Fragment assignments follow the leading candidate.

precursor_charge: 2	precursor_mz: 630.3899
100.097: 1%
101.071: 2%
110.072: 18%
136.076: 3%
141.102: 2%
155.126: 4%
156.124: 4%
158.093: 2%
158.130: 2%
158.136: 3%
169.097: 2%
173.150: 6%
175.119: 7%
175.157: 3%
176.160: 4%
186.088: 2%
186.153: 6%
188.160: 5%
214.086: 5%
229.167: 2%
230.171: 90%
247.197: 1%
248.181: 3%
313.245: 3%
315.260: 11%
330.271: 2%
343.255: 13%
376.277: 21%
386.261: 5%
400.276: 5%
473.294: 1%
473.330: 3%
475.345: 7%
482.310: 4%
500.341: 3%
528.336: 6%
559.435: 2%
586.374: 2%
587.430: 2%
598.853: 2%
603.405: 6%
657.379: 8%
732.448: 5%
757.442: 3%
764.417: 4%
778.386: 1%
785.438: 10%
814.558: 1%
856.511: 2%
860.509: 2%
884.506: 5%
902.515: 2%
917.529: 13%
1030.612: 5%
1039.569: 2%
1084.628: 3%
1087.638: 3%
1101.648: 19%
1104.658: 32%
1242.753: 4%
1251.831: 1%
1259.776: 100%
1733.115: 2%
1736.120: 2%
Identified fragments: 101.071 (immonium Q), 230.171 (tag ion), 315.260 (a1), 343.255 (b1), 376.277 (y1), 400.276 (b2), 475.345 (y2), 500.341 (a3), 528.336 (b3), 586.374 (y3-NH3), 603.405 (y3), 657.379 (b4), 732.448 (y4), 757.442 (a5), 785.438 (b5), 856.511 (a6), 860.509 (y5), 884.506 (b6), 917.529 (y6), 1259.776 (parent)
Top candidate: [+229.1629]-LGQEQVK[+229.1629] 99%
PTMs: a TMT 6/10/11-plex tag on the N-terminus and a TMT 6/10/11-plex tag on K7
Chemical formula: C50[13C]8H100N12[15N]2O16
Precursor error: +0.1 ppm
Bond coverage: 6 of 6
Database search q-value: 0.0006
Source protein: Protein Shroom3 (SHROOM3, Q8TF72)
Residues the ladder does not order: none

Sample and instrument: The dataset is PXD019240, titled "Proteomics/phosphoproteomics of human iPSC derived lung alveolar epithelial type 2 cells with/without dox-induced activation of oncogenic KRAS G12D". Sampled organism(s): Homo sapiens. Sample details: strain: iPSC line with NKX2-1 GFP and SFTPC tdTomato reporters; material: iPSC-derived alveolar epithelial type 2 cells; genotype: doxycycline-inducible KRAS G12D in AAVS1; extract: whole proteome; tmt mix: doxycycline vs vehicle. Enzyme: trypsin. The peptides were measured on Q Exactive HF-X. Fragment peaks have been charge-reduced to 1+ wherever their charge could be determined.